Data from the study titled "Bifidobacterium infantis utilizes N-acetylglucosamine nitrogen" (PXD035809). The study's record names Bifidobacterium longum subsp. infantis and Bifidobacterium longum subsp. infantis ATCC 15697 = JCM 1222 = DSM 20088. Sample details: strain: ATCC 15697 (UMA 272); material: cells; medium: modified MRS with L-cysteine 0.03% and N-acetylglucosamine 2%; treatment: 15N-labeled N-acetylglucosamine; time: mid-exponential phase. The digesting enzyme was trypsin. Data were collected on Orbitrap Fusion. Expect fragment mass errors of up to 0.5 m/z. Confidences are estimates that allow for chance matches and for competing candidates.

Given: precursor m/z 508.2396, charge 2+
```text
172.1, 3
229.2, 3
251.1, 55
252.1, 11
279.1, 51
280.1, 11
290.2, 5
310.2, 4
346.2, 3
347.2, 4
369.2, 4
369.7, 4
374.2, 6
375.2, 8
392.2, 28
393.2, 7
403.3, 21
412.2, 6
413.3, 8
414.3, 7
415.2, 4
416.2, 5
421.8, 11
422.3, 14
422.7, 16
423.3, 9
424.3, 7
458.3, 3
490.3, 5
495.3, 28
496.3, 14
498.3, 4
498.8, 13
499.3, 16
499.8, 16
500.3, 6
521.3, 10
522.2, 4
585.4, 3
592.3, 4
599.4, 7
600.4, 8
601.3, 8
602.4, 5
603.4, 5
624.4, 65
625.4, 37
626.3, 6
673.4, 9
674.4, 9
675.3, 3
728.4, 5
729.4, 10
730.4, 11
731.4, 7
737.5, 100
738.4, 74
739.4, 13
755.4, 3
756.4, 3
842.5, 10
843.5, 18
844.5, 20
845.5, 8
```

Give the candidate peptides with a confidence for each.
DYLEANYK (confident, 98%)

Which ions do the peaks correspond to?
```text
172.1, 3 ?
229.2, 3 ?
251.1, 55 a(2)
252.1, 11 ?
279.1, 51 b(2)
280.1, 11 ?
290.2, 5 ?
310.2, 4 y(2)
346.2, 3 ?
347.2, 4 ?
369.2, 4 y(6) 2+
369.7, 4 ?
374.2, 6 b(3)-H2O
375.2, 8 ?
392.2, 28 b(3)
393.2, 7 b(3) M+1
403.3, 21 ?
412.2, 6 ?
413.3, 8 ?
414.3, 7 ?
415.2, 4 ?
416.2, 5 ?
421.8, 11 ?
422.3, 14 ?
422.7, 16 ?
423.3, 9 ?
424.3, 7 y(3)
458.3, 3 ?
490.3, 5 ?
495.3, 28 y(4)
496.3, 14 ?
498.3, 4 ?
498.8, 13 ?
499.3, 16 precursor-H2O 2+
499.8, 16 ?
500.3, 6 ?
521.3, 10 b(4)
522.2, 4 b(4) M+1
585.4, 3 ?
592.3, 4 b(5)
599.4, 7 ?
600.4, 8 ?
601.3, 8 ?
602.4, 5 ?
603.4, 5 ?
624.4, 65 y(5)
625.4, 37 ?
626.3, 6 ?
673.4, 9 ?
674.4, 9 ?
675.3, 3 ?
728.4, 5 ?
729.4, 10 ?
730.4, 11 ?
731.4, 7 ?
737.5, 100 y(6)
738.4, 74 ?
739.4, 13 ?
755.4, 3 ?
756.4, 3 ?
842.5, 10 ?
843.5, 18 ?
844.5, 20 ?
845.5, 8 ?
```

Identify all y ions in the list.
y2, y3, y4, y5 and y6.

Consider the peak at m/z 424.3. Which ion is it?
The peak at m/z 424.3 belongs to y(3), i.e. the last 3 residues (NYK), charge 1+.